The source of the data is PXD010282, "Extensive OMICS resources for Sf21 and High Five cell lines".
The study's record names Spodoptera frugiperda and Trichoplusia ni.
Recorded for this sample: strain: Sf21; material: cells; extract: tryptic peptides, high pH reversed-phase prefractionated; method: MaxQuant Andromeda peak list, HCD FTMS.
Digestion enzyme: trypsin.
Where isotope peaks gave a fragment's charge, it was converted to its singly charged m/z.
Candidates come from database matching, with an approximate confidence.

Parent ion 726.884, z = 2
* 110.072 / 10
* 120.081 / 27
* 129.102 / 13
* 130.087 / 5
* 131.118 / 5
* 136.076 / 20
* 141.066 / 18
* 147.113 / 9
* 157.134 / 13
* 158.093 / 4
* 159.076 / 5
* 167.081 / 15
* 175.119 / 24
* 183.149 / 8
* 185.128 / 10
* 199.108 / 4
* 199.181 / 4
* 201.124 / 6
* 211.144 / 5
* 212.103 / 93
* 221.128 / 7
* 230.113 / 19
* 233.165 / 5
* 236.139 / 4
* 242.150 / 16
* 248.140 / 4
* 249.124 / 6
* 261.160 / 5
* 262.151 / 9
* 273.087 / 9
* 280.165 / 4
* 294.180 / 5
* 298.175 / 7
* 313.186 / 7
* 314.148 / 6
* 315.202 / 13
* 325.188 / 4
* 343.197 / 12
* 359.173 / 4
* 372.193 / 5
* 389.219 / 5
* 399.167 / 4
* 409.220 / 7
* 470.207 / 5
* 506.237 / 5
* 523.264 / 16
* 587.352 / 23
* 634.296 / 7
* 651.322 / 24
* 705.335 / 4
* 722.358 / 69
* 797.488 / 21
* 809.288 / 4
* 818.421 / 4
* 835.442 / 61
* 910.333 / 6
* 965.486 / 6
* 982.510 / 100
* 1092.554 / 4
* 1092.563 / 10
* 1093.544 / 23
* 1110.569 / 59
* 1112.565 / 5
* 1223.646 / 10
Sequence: GTALQFLAQNFSR [0.99]
Formula: C65H101N19O19
Share of listed intensity explained: 75%
Neutral mass: 1451.753 Da
Stretches of unproven order: G1-T2
Labelled peaks: 175.119 = y1 +R | 262.151 = y2 +S | 409.220 = y3 +F | 523.264 = y4 +N | 651.322 = y5 +Q | 722.358 = y6 +A | 835.442 = y7 +L | 982.510 = y8 +F | 1110.569 = y9 +Q | 1223.646 = y10 +L | 159.076 = b2 +GT | 230.113 = b3 +A | 343.197 = b4 +L | 158.093 = y1-NH3 | 506.237 = y4-NH3 | 634.296 = y5-NH3 | 705.335 = y6-NH3 | 818.421 = y7-NH3 | 965.486 = y8-NH3 | 1092.554 = y9-H2O | 1093.544 = y9-NH3 | 141.066 = b2-H2O | 212.103 = b3-H2O | 325.188 = b4-H2O | 315.202 = a4 | 157.134 = internal AL-CO | 185.128 = internal AL | 233.165 = internal FL-CO | 242.150 = internal LQ | 261.160 = internal FL | 313.186 = internal ALQ | 314.148 = internal AQN | 389.219 = internal LQF | 120.081 = Imm-F